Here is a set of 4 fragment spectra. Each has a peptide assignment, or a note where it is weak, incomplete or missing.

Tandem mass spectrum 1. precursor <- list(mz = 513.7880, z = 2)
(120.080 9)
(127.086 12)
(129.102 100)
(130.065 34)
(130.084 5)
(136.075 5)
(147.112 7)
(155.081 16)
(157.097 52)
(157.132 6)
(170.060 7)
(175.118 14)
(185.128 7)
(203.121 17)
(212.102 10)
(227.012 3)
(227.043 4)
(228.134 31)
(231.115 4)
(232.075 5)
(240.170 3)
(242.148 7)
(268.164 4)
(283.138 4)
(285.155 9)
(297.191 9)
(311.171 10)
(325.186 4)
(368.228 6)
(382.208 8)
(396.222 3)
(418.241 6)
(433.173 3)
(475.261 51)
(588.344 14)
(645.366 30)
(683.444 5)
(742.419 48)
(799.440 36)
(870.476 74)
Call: (carb)-IAGPGLGSGVR
Probability correct: 90%
Matched intensity: 77%
Bond coverage: 8 of 10
Protein: Filamin-B (FLNB, O75369)
Organism: Homo sapiens
Interpreted peaks:
(120.080 9) [unknown]
(127.086 12) [GP-CO internal]
(129.102 100) [a_1]
(130.065 34) [unknown]
(130.084 5) [unknown]
(136.075 5) [unknown]
(147.112 7) [unknown]
(155.081 16) [GP internal]
(157.097 52) [b_1]
(157.132 6) [unknown]
(170.060 7) [unknown]
(175.118 14) [y_1]
(185.128 7) [unknown]
(203.121 17) [unknown]
(212.102 10) [GPG internal]
(227.012 3) [unknown]
(227.043 4) [unknown]
(228.134 31) [b_2]
(231.115 4) [unknown]
(232.075 5) [unknown]
(240.170 3) [unknown]
(242.148 7) [unknown]
(268.164 4) [PGL internal]
(283.138 4) [AGPG internal]
(285.155 9) [b_3]
(297.191 9) [unknown]
(311.171 10) [unknown]
(325.186 4) [GPGL internal]
(368.228 6) [unknown]
(382.208 8) [b_4]
(396.222 3) [unknown]
(418.241 6) [y_4]
(433.173 3) [unknown]
(475.261 51) [y_5]
(588.344 14) [y_6]
(645.366 30) [y_7]
(683.444 5) [unknown]
(742.419 48) [y_8]
(799.440 36) [y_9]
(870.476 74) [y_10]

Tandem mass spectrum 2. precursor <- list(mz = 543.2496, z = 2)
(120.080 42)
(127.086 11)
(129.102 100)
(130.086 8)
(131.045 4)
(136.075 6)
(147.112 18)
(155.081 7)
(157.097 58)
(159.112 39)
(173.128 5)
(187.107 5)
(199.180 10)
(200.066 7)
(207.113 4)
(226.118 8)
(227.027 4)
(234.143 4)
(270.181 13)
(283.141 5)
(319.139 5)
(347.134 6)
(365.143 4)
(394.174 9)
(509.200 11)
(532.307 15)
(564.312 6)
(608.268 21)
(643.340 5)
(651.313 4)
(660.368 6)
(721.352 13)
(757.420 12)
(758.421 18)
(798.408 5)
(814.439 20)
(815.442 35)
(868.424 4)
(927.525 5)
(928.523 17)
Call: (carb)-SSFLVDC(cam)SK
Probability correct: 85%
Matched intensity: 43%
Bond coverage: 8 of 8
Protein: Filamin-B (FLNB, O75369)
Organism: Homo sapiens
Interpreted peaks:
(120.080 42) [imm(F)]
(127.086 11) [unknown]
(129.102 100) [y_1-H2O]
(130.086 8) [y_1-NH3]
(131.045 4) [b_1]
(136.075 6) [unknown]
(147.112 18) [y_1]
(155.081 7) [unknown]
(157.097 58) [unknown]
(159.112 39) [unknown]
(173.128 5) [unknown]
(187.107 5) [unknown]
(199.180 10) [unknown]
(200.066 7) [b_2-H2O]
(207.113 4) [unknown]
(226.118 8) [unknown]
(227.027 4) [unknown]
(234.143 4) [y_2]
(270.181 13) [unknown]
(283.141 5) [unknown]
(319.139 5) [unknown]
(347.134 6) [b_3-H2O]
(365.143 4) [b_3]
(394.174 9) [y_3]
(509.200 11) [y_4]
(532.307 15) [unknown]
(564.312 6) [unknown]
(608.268 21) [y_5]
(643.340 5) [unknown]
(651.313 4) [unknown]
(660.368 6) [unknown]
(721.352 13) [y_6]
(757.420 12) [unknown]
(758.421 18) [unknown]
(798.408 5) [unknown]
(814.439 20) [unknown]
(815.442 35) [unknown]
(868.424 4) [y_7]
(927.525 5) [unknown]
(928.523 17) [unknown]

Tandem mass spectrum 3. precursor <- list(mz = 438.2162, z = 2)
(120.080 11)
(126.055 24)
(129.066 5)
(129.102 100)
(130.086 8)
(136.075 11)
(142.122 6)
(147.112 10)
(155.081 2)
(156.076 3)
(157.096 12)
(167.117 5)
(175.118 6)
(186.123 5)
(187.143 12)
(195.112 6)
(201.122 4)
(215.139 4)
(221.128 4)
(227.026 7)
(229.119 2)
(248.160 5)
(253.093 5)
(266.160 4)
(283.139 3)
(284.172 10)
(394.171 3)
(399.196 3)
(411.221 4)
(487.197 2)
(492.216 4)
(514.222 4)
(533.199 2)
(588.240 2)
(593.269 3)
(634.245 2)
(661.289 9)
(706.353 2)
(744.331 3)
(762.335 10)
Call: ITFDDHK
Probability correct: 99%
Matched intensity: 57%
Bond coverage: 6 of 6
Protein: Filamin-B (FLNB, O75369)
Organism: Homo sapiens
Termini: one end was not made by the enzyme
Interpreted peaks:
(120.080 11) [imm(F)]
(126.055 24) [unknown]
(129.066 5) [unknown]
(129.102 100) [y_1-H2O]
(130.086 8) [y_1-NH3]
(136.075 11) [unknown]
(142.122 6) [unknown]
(147.112 10) [y_1]
(155.081 2) [unknown]
(156.076 3) [unknown]
(157.096 12) [unknown]
(167.117 5) [unknown]
(175.118 6) [unknown]
(186.123 5) [unknown]
(187.143 12) [a_2]
(195.112 6) [unknown]
(201.122 4) [unknown]
(215.139 4) [b_2]
(221.128 4) [unknown]
(227.026 7) [unknown]
(229.119 2) [unknown]
(248.160 5) [unknown]
(253.093 5) [unknown]
(266.160 4) [y_2-H2O]
(283.139 3) [unknown]
(284.172 10) [y_2]
(394.171 3) [unknown]
(399.196 3) [y_3]
(411.221 4) [unknown]
(487.197 2) [unknown]
(492.216 4) [unknown]
(514.222 4) [y_4]
(533.199 2) [unknown]
(588.240 2) [unknown]
(593.269 3) [unknown]
(634.245 2) [unknown]
(661.289 9) [y_5]
(706.353 2) [unknown]
(744.331 3) [y_6-H2O]
(762.335 10) [y_6]

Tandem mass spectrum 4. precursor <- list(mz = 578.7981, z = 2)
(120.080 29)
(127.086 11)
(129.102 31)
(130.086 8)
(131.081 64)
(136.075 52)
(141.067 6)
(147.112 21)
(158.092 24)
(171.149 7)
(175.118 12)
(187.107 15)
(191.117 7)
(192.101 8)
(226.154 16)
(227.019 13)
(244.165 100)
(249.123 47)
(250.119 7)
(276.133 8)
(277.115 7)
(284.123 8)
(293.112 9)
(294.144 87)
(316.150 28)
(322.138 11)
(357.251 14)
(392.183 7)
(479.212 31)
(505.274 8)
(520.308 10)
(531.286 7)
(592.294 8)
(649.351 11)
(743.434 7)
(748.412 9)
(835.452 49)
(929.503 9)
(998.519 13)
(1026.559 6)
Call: (cam)-TYSVEYLPK
Probability correct: 80%
Interpreted peaks:
(120.080 29) [unknown]
(127.086 11) [unknown]
(129.102 31) [y_1-H2O]
(130.086 8) [y_1-NH3]
(131.081 64) [a_1]
(136.075 52) [imm(Y)]
(141.067 6) [unknown]
(147.112 21) [y_1]
(158.092 24) [unknown]
(171.149 7) [unknown]
(175.118 12) [unknown]
(187.107 15) [SV internal]
(191.117 7) [unknown]
(192.101 8) [unknown]
(226.154 16) [y_2-H2O]
(227.019 13) [unknown]
(244.165 100) [y_2]
(249.123 47) [unknown]
(250.119 7) [unknown]
(276.133 8) [unknown]
(277.115 7) [unknown]
(284.123 8) [unknown]
(293.112 9) [EY internal]
(294.144 87) [a_2]
(316.150 28) [SVE internal]
(322.138 11) [b_2]
(357.251 14) [y_3]
(392.183 7) [VEY internal]
(479.212 31) [YSVE internal]
(505.274 8) [unknown]
(520.308 10) [y_4]
(531.286 7) [unknown]
(592.294 8) [unknown]
(649.351 11) [y_5]
(743.434 7) [unknown]
(748.412 9) [y_6]
(835.452 49) [y_7]
(929.503 9) [unknown]
(998.519 13) [y_8]
(1026.559 6) [unknown]

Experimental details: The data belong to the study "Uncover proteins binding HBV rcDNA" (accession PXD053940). Organism(s): Homo sapiens. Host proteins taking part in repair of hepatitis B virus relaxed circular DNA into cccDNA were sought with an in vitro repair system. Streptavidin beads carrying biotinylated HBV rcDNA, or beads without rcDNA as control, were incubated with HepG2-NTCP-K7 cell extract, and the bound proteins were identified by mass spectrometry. Conditions of this sample: strain: HepG2-NTCP-K7; material: cell extract; time: 5 min; extract: streptavidin bead pull-down, urea elution. The peptides come from proteins digested with trypsin. Recorded with HCD fragmentation (instrument: Orbitrap Exploris 480).